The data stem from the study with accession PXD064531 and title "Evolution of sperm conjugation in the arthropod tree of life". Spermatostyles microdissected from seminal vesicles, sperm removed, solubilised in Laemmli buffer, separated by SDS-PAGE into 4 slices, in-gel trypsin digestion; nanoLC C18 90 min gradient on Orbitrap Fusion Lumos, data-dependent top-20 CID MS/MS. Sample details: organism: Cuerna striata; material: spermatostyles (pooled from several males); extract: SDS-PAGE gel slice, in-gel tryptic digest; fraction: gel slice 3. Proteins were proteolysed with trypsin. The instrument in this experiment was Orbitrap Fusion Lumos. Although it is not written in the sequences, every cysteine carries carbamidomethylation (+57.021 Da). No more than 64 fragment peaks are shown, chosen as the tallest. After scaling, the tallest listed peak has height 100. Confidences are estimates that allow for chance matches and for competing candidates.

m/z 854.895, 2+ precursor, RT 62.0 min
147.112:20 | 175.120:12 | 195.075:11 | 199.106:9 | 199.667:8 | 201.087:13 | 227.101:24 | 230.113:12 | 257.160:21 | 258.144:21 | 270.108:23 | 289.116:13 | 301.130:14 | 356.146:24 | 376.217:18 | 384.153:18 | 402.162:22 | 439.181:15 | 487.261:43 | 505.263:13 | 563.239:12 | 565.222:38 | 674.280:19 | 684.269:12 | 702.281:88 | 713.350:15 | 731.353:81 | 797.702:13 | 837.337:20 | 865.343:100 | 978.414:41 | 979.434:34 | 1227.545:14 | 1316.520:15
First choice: (+42.01)-ASSNYHYLPEETQK
Match confidence: very high
Elemental formula: C75H109N19O27 | Monoisotopic mass: 1707.7740 Da | Cleavages seen: 9 of 13 | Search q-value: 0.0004 | Source protein: Fructose-bisphosphate aldolase (g.28722, A0A1B6FL84) | Measured neutral mass: 1707.775 Da
Assigned peaks: {"y1": 147.112, "y3": 376.217, "y4": 505.263, "y6": 731.353, "b2": 201.087, "b4": 402.162, "b5": 565.222, "b6": 702.281, "b7": 865.343, "y2-H2O": 257.160, "y2-NH3": 258.144, "y6-H2O": 713.350, "b3-H2O": 270.108, "b4-H2O": 384.153, "b6-H2O": 684.269, "PE-CO internal": 199.106, "PE internal": 227.101, "TQ internal": 230.113, "YH internal": 301.130, "PEE internal": 356.146}